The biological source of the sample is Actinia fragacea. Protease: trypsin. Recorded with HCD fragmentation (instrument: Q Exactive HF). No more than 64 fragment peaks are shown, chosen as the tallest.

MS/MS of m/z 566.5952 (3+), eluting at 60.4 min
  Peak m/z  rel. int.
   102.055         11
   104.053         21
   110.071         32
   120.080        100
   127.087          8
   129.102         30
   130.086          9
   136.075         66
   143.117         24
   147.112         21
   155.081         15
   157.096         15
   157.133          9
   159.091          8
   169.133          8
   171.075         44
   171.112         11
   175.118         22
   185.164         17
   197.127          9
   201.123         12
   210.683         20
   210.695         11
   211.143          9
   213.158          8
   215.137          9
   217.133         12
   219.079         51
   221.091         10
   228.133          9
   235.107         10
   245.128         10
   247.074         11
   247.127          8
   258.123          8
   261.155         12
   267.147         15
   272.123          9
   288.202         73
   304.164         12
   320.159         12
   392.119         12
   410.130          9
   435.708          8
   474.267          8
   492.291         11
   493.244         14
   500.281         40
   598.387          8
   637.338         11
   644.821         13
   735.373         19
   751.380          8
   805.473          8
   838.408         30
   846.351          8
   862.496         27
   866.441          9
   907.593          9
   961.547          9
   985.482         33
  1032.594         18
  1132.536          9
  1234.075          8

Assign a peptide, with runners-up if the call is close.
DMYGVFFSNHPDLR
Posterior probability: 0.99
Could also be: none

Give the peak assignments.
175.118 y1
288.202 y2
500.281 y4
637.338 y5
751.380 y6
838.408 y7
985.482 y8
493.244 y8++
644.821 y11++
247.074 b2
219.079 a2
129.102 internal GV-CO
157.096 internal GV
221.091 internal YG
235.107 internal FS
304.164 internal GVF
320.159 internal YGV
104.053 imm M
110.071 imm H
120.080 imm F
136.075 imm Y

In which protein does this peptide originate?
NADH dehydrogenase [ubiquinone] iron-sulfur protein 3, mitochondrial (LOC116300973, A0A6P8IGI9, Actinia tenebrosa), residues 173 to 186.

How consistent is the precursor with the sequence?
m/z (calc) = 566.5962; error = -1.8 ppm.

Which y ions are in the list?
y1, y2, y4, y5, y6, y7, y8 and y11.